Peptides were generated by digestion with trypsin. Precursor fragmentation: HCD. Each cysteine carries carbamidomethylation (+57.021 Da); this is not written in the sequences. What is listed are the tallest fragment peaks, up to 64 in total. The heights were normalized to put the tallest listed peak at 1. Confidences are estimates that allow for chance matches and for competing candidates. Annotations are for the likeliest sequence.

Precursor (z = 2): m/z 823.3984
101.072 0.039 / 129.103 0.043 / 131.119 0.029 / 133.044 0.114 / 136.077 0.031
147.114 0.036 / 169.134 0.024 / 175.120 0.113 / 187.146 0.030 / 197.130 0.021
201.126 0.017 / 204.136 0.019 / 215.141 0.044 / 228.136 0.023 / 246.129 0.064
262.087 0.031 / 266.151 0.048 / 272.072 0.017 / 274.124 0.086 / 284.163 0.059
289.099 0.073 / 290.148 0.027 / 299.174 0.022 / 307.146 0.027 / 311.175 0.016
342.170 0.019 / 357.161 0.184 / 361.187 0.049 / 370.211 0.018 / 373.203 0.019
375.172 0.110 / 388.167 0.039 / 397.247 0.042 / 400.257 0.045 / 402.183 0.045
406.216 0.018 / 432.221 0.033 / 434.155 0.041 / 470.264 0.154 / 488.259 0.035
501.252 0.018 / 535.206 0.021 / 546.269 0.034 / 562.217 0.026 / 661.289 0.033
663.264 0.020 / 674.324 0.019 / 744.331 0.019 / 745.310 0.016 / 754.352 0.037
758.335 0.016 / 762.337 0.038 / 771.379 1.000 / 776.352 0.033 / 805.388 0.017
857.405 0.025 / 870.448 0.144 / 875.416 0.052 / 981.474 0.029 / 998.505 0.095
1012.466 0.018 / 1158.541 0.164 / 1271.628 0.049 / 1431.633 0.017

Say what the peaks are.
y1 +R (175.120); y2 +N[+0.9840] (290.148); y3 +A (361.187); y4 +A (432.221); y5 +N (546.269); y6 +Q (674.324); y7 +P (771.379); y8 +V (870.448); y9 +Q (998.505); y10 +C (1158.541); y11 +L (1271.628); y12 +C (1431.633); b2 +IT (215.141); b3 +C (375.172); b4 +L (488.259); b6 +CQ (776.352); b7 +V (875.416); y7-NH3 (754.352); y9-NH3 (981.474); b2-H2O (197.130); b3-H2O (357.161); b6-H2O (758.335); b7-H2O (857.405); a2 (187.146); internal-QV (228.136); internal-CL-CO (246.129); internal-TC (262.087); internal-CL (274.124); internal-CQ (289.099); internal-CQV (388.167); internal-LCQ (402.183); internal-CLC (434.155); internal-LCQV (501.252); internal-TCLC (535.206); internal-CLCQ (562.217); Imm-Q (101.072); Imm-C(cam) (133.044)

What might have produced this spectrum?
ITCLCQVPQNAAN[+0.9840]R
Confidence in the match: 99%
Other candidates: none close

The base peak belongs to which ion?
The ion at m/z 771.379 is y7, corresponding to the last 7 residues (PQNAANR), charge 1+.